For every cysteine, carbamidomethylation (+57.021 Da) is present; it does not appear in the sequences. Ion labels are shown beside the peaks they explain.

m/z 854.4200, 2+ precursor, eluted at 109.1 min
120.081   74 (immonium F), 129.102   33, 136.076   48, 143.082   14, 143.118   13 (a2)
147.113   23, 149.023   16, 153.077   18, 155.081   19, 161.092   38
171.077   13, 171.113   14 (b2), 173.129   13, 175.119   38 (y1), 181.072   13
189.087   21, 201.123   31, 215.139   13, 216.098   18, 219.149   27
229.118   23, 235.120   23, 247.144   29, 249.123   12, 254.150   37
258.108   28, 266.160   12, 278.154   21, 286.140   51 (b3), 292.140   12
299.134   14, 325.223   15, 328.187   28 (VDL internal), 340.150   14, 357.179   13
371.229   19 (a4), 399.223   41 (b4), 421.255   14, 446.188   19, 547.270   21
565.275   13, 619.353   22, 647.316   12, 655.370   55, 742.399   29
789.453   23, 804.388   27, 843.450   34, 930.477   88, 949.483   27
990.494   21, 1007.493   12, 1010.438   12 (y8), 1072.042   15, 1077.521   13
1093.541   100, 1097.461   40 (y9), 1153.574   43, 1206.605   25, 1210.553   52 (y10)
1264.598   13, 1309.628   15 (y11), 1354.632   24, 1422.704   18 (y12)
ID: AVDLVLSCVDNFEAR - almost certain
Theoretical neutral mass: 1706.8298 Da; Intensity explained: 25%; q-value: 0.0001; Source protein: Ubiquitin-like modifier-activating enzyme 5 (NEMVEDRAFT_v1g189522, A7SGA5); Residues: 166-180

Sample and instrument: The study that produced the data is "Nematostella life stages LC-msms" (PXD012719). The sample was prepared from Nematostella vectensis. Proteins were subjected to digestion with trypsin. Acquired on Q Exactive with HCD.